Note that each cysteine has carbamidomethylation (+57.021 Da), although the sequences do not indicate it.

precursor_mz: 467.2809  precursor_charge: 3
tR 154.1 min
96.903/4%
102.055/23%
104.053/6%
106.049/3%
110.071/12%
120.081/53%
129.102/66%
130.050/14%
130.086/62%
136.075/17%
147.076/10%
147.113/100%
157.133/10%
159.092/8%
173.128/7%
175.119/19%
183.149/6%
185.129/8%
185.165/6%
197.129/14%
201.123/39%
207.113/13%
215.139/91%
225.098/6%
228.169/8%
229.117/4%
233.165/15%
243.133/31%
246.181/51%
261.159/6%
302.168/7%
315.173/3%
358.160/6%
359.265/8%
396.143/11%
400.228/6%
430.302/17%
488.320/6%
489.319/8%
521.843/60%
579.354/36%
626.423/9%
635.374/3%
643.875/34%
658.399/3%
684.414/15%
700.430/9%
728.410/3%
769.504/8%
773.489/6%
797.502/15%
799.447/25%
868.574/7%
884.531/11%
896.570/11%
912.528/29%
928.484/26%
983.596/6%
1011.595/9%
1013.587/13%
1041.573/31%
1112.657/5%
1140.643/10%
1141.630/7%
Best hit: LEDIRFPVALVK
Match confidence: confident
Alternative assignments: n/a
Modifications: none | Elemental formula: C66H110N16O17 | Bonds covered: 9 of 11 | Observed mass: 1398.821 Da
Annotation:
mz,ion
147.113,y1
246.181,y2
359.265,y3
430.302,y4
626.423,y6
773.489,y7
521.843,y9(2+)
579.354,y10(2+)
643.875,y11(2+)
243.133,b2
358.160,b3
1041.573,b9
129.102,y1-H2O
130.086,y1-NH3
228.169,y2-H2O
215.139,a2
157.133,internal AL-CO
185.129,internal AL
197.129,internal PV
201.123,internal DI-CO
229.117,internal DI
102.055,immonium E
120.081,immonium F

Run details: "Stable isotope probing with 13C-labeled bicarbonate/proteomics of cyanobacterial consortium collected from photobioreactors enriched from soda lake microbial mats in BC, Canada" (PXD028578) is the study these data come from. Stable isotope probing with 13C-bicarbonate combined with metaproteomics was used to follow carbon transfer from the cyanobacterium Candidatus Phormidium alkaliphilum to heterotrophic members of an alkaliphilic soda-lake consortium. Cultures from a stirred photobioreactor received 2% 13C bicarbonate under a 16:8 h light:dark cycle. Samples were taken initially and at the end of each day and night over two days. Sample conditions: organism: cyanobacterial consortium (Candidatus Phormidium alkaliphilum with heterotrophic bacteria); material: cell pellet; treatment: 13C-bicarbonate (2% 13C); setting: stirred photobioreactor, 16:8 h light:dark. Proteolysis was carried out with trypsin. The measurements used Q Exactive as the mass spectrometer and HCD for fragmentation.